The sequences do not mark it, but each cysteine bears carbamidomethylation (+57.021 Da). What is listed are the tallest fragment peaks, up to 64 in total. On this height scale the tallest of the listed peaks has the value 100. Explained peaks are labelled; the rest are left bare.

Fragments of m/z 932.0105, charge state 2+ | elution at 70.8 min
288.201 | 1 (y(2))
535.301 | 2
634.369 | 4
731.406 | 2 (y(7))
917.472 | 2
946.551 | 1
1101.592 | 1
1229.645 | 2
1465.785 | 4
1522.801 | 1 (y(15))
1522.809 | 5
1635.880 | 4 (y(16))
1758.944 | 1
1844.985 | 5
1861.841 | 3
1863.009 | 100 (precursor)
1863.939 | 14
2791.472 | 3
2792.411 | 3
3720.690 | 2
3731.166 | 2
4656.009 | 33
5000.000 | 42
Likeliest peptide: NLLAHVQAIGDLGASDIR (possible)

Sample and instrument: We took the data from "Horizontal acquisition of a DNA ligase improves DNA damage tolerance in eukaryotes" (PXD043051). Species: Adineta vaga. Recorded for this sample: material: whole animal soluble protein extract. Protein cleavage by trypsin. Mass spectrometer: timsTOF Pro.